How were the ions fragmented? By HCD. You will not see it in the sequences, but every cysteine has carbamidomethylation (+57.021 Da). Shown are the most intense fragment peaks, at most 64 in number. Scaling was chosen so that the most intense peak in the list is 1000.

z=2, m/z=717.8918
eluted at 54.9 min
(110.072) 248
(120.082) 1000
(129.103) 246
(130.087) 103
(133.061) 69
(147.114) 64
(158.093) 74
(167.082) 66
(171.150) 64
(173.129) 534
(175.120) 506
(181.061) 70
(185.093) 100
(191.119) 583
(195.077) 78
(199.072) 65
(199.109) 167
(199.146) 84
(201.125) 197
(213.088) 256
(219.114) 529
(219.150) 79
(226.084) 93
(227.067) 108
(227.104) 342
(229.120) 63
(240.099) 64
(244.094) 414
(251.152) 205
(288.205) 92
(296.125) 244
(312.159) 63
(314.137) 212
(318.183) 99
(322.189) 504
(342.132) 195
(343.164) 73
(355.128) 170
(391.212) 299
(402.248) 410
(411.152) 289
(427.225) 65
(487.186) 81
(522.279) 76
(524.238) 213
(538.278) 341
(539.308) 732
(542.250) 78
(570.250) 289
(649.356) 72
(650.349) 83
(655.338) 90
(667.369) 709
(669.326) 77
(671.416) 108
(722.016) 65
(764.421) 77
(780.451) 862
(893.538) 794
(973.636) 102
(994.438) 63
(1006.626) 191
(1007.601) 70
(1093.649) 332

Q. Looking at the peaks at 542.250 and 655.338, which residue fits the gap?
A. The match is leucine or isoleucine (L/I): gap 113.088, residue mass 113.084.

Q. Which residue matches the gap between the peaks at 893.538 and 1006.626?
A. The gap is 113.088, which matches leucine or isoleucine (L/I), residue mass 113.084.

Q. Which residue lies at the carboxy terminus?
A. Arginine, R.

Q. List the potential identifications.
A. DPESLLLQHNLR (99%)

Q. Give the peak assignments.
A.
- 175.120: y1
- 288.205: y2
- 402.248: y3
- 539.308: y4
- 667.369: y5
- 780.451: y6
- 893.538: y7
- 1006.626: y8
- 1093.649: y9
- 213.088: b2
- 342.132: b3
- 542.250: b5
- 655.338: b6
- 158.093: y1-17
- 522.279: y4-17
- 195.077: b2-18
- 411.152: b4-18
- 524.238: b5-18
- 185.093: a2
- 314.137: a3
- 173.129: internal SL-28
- 199.109: internal PE-28
- 201.125: internal SL
- 227.104: internal PE
- 427.225: internal PESL
- 110.072: imm. H

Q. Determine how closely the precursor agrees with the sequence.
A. Expected m/z 717.8886; deviation +4.4 ppm.

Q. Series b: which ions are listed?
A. b2, b3, b5 and b6.

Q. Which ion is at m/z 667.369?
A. Identity of m/z 667.369: y5 - the last 5 residues (QHNLR), charge 1+.